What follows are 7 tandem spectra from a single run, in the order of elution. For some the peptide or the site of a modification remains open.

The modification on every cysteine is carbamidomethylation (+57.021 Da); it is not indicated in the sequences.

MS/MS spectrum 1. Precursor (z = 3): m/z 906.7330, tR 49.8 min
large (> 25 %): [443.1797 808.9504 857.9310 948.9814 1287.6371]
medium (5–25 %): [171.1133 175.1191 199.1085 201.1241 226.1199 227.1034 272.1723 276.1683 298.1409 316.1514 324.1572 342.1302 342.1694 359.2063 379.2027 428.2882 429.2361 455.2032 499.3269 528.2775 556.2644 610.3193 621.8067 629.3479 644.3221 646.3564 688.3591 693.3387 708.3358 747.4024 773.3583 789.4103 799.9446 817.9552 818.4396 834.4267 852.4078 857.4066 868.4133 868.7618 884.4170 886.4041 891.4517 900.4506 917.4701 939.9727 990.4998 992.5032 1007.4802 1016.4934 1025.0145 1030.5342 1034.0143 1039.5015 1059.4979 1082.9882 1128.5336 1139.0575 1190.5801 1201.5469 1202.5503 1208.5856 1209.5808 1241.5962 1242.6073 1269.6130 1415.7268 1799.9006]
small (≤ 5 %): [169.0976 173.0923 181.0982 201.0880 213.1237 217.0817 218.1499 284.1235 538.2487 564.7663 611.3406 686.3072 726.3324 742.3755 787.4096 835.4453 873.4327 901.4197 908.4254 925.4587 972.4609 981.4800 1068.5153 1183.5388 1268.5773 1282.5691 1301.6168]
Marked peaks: [(175.1191, "y1"), (276.1683, "y2"), (646.3564, "y6"), (747.4024, "y7"), (834.4267, "y8"), (891.4517, "y9"), (992.5032, "y10"), (1208.5856, "y12"), (316.1514, "b3"), (873.4327, "y9-H2O"), (1190.5801, "y12-H2O"), (298.1409, "b3-H2O"), (1068.5153, "b10-H3PO4"), (1183.5388, "b11-H3PO4"), (1209.5808, "y12+i")]
Putative peptide: SDIS[+79.9663]ERPSVDDVESETGSTGALETR selected as M+1 [outside chance] / SDISERPS[+79.9663]VDDVESETGSTGALETR selected as M+1 [outside chance] / S[+79.9663]DISERPSVDDVESETGSTGALETR selected as M+1 [outside chance] / SDISERPSVDDVES[+79.9663]ETGSTGALETR selected as M+1 [outside chance]
The peaks do not settle the modification site.

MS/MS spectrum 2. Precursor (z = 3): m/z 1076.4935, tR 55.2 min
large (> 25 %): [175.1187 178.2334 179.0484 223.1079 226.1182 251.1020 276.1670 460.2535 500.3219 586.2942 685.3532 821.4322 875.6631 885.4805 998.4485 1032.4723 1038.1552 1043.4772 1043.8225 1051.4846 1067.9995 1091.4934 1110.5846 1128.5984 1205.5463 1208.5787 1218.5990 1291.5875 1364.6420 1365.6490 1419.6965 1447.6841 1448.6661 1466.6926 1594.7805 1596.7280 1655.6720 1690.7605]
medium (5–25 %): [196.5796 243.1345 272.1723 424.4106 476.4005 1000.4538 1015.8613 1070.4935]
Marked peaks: [(175.1187, "y1"), (276.1670, "y2"), (460.2535, "y4"), (1208.5787, "y11"), (251.1020, "b2"), (1291.5875, "b11"), (1447.6841, "b13"), (1690.7605, "b15"), (586.2942, "y6-H3PO4"), (685.3532, "y7-H3PO4"), (885.4805, "y9-H3PO4"), (1110.5846, "y11-H3PO4"), (1448.6661, "y13-NH3"), (1218.5990, "y23-H3PO4^2"), (223.1079, "a2"), (1043.4772, "p-H3PO4^3"), (1070.4935, "p-NH3^3"), (226.1182, "internal-PQ"), (243.1345, "internal-LE")]
Putative peptide: SYLEEAPERSEGVQDAQEPQSLVGS[+79.9663]PSTR selected as M+1 [probable]
Modified residues: phosphorylation on S25
Formula: C131H209N38O55P
Calculated monoisotopic mass: 3225.4463 Da
Explained intensity: 49%
Organism: Mus musculus
Order taken from the database: S1-Y2, L3-E11, G12-V13, Q14-D15, A16-E18, P19-S25, P26-S27

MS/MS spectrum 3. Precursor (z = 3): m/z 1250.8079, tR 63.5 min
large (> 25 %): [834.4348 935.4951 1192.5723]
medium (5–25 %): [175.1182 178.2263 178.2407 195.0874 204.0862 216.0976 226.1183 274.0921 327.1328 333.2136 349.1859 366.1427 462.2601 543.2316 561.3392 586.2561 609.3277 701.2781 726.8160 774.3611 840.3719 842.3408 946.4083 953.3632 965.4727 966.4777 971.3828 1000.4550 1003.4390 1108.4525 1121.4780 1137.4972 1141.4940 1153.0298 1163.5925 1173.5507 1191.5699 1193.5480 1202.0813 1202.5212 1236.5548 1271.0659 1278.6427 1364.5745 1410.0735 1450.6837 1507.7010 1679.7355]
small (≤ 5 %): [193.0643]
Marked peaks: [(333.2136, "y3"), (462.2601, "y4"), (609.3277, "y5"), (834.4348, "y7"), (965.4727, "y8"), (1191.5699, "y10"), (586.2561, "b6"), (701.2781, "b7"), (1173.5507, "y10-H2O"), (953.3632, "b18-H3PO4^2"), (966.4777, "y8+i"), (1192.5723, "y10+i")]
Putative peptide: GPSSQEDES[+79.9663]GGLEDS[+79.9663]PDRGACST[+79.9663]PEMPQFESVK [outside chance] / GPSSQEDESGGLEDS[+79.9663]PDRGACS[+79.9663]T[+79.9663]PEMPQFESVK [outside chance] / GPSSQEDES[+79.9663]GGLEDS[+79.9663]PDRGACS[+79.9663]TPEMPQFESVK [outside chance] / GPSSQEDES[+79.9663]GGLEDSPDRGACS[+79.9663]T[+79.9663]PEMPQFESVK [outside chance]
The peaks do not settle the modification site.

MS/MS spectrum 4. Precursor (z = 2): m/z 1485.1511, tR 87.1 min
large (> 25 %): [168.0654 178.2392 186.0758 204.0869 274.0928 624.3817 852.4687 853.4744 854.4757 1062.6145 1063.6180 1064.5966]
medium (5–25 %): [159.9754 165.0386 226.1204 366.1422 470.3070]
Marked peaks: [(470.3070, "y4"), (624.3817, "y6"), (852.4687, "y8"), (1062.6145, "y10"), (853.4744, "y8+i"), (854.4757, "y8+2i"), (1063.6180, "y10+i")]
Putative peptide: GSWDSQQDGSGYES[+79.9663]DGAVPLPMPGPVVR selected as M+1 [outside chance] / GSWDSQQDGSGY[+79.9663]ESDGAVPLPMPGPVVR selected as M+1 [outside chance] / GSWDSQQDGS[+79.9663]GYESDGAVPLPMPGPVVR selected as M+1 [outside chance] / GSWDS[+79.9663]QQDGSGYESDGAVPLPMPGPVVR selected as M+1 [outside chance]
The peaks do not settle the modification site.

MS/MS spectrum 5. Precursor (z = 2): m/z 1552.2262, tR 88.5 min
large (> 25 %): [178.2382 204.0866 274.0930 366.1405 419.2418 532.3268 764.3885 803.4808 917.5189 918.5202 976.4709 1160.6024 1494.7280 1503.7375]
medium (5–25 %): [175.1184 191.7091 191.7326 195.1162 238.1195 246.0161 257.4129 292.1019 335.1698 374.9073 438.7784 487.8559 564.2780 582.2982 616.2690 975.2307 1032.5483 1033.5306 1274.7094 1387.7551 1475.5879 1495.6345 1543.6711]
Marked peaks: [(175.1184, "y1"), (419.2418, "y3"), (532.3268, "y4"), (803.4808, "y7"), (917.5189, "y8"), (1032.5483, "y9"), (1160.6024, "y10"), (582.2982, "b6"), (335.1698, "b4-H2O"), (564.2780, "b6-H2O"), (764.3885, "b8-H3PO4"), (976.4709, "b10-H3PO4"), (918.5202, "y8+i")]
Putative peptide: PGPTQTLS[+79.9663]PN[+0.9840]GENNNDIIQDNGTIIPFR [uncertain] / PGPTQTLS[+79.9663]PNGENNNDIIQDN[+0.9840]GTIIPFR [outside chance] / PGPTQTLS[+79.9663]PNGEN[+0.9840]NNDIIQDNGTIIPFR [outside chance] / PGPTQTLS[+79.9663]PNGENNN[+0.9840]DIIQDNGTIIPFR [outside chance]

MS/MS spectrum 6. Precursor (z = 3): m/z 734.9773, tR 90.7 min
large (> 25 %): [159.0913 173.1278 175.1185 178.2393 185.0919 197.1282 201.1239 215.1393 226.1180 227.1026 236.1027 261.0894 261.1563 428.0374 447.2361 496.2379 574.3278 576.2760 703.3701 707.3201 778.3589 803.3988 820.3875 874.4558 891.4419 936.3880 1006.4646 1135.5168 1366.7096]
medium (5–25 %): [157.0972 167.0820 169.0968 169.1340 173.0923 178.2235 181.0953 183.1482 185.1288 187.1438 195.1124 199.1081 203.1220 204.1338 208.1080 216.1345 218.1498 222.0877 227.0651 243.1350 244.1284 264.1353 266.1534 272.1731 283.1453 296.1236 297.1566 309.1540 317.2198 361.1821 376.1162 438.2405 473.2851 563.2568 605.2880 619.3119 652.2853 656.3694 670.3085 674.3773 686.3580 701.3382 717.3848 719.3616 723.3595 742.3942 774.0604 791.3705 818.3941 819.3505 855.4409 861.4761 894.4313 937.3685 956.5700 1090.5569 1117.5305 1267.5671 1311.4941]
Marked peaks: [(204.1338, "y2"), (261.1563, "y3"), (447.2361, "y4"), (576.2760, "y5"), (707.3201, "y6"), (778.3589, "y7"), (891.4419, "y8"), (1006.4646, "y9"), (1135.5168, "y10"), (936.3880, "b9"), (1311.4941, "b12"), (244.1284, "y3-NH3"), (167.0820, "b2-H3PO4"), (296.1236, "b3-H3PO4"), (496.2379, "b5-H3PO4"), (670.3085, "b7-H3PO4"), (376.1162, "internal-MED"), (159.0913, "immonium W")]
Putative peptide: S[+79.9663]PESLSSPAMEDLAMEWGGK selected as M+1 [uncertain] / SPESLSS[+79.9663]PAMEDLAMEWGGK selected as M+1 [outside chance] / SPESLS[+79.9663]SPAMEDLAMEWGGK selected as M+1 [outside chance] / SPES[+79.9663]LSSPAMEDLAMEWGGK selected as M+1 [outside chance]
The peaks do not settle the modification site.
Organism: Mus musculus

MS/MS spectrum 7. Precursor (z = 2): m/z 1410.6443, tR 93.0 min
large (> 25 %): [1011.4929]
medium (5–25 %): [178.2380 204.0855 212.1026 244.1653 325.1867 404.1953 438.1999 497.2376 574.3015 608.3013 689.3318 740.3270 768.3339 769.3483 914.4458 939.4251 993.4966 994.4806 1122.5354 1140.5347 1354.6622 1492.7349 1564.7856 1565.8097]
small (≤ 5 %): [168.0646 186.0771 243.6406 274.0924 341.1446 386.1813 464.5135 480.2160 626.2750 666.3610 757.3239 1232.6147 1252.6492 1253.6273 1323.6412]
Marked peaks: [(244.1653, "y2"), (404.1953, "y3"), (574.3015, "y5"), (689.3318, "y6"), (914.4458, "y8"), (1011.4929, "y9"), (1140.5347, "y10"), (1253.6273, "y11"), (1354.6622, "y12"), (1564.7856, "y14"), (994.4806, "y9-NH3"), (1122.5354, "y10-H2O"), (212.1026, "internal-PN"), (325.1867, "internal-PNL"), (341.1446, "internal-PQN[+0.9840]"), (438.1999, "internal-PPQN[+0.9840]"), (497.2376, "internal-PNLGD"), (608.3013, "internal-PPQN[+0.9840]GL"), (626.2750, "internal-PNLGDE")]
Putative peptide: S[+79.9663]MPNLGDEMLSPITLEPPQN[+0.9840]GLCPK selected as M+1 [favoured]

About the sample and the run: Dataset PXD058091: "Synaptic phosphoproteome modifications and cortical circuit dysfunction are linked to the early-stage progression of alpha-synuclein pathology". The biological material was derived from Mus musculus. Recorded for this sample: strain: C57; material: sensorimotor cortex homogenate; treatment: alpha-synuclein preformed fibrils; time: 3 months post-injection; extract: phosphopeptide enrichment (PolyMAC). Digestion of the proteins employed trypsin. MS instrument: Orbitrap Fusion Lumos | fragmentation: HCD.